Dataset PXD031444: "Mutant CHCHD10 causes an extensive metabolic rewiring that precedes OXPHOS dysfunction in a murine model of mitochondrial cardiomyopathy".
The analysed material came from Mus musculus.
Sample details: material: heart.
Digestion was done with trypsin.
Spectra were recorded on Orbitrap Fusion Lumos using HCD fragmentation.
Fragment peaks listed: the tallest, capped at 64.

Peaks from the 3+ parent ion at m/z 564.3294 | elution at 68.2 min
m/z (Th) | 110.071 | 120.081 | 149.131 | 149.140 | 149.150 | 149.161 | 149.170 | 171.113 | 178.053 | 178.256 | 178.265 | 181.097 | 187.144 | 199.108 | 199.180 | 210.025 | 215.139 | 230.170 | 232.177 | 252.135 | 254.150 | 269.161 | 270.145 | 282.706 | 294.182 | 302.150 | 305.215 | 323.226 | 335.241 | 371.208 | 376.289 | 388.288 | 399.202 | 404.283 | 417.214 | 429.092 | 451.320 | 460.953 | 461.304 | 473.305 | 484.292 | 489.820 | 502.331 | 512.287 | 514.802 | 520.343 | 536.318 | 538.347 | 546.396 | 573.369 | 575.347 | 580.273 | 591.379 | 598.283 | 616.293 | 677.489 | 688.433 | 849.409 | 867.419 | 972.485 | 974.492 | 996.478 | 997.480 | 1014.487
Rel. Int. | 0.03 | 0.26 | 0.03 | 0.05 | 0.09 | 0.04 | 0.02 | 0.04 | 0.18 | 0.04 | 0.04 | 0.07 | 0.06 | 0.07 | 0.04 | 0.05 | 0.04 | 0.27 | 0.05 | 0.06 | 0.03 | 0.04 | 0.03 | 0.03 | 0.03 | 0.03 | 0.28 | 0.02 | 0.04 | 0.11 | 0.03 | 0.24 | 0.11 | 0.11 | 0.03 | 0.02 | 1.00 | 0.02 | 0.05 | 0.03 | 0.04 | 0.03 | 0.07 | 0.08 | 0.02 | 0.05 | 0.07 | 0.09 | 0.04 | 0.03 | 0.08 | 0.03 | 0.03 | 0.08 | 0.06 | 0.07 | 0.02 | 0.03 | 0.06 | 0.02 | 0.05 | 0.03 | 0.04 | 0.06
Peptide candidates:
  LTGADGTPPGFLLK(+304.21): 0.99
PTMs: a TMTpro tag on K14
Precursor error: +2.2 ppm
Share of listed intensity explained: 51%
Backbone bonds with an ion: 7 of 13
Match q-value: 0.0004
Protein's organism: Mus musculus
Neutral mass: 1689.966 Da
Order taken from the database: L1-T2, G3-T7, P9-G10
Peak assignments:
451.320	y1
305.215	whole tag
120.081	imm F
399.202	int. PPGF
538.347	y7^2+
598.283	b7-H2O
512.287	int. PPGFL
677.489	y3
252.135	int. PPG
1014.487	b11
867.419	b10
616.293	b7
187.144	a2
546.396	y2-H2O
997.480	b11-H2O iso1
215.139	b2
996.478	b11-H2O
849.409	b10-H2O
282.706	y2^2+
254.150	b3-H2O
302.150	int. PGF
489.820	y6^2+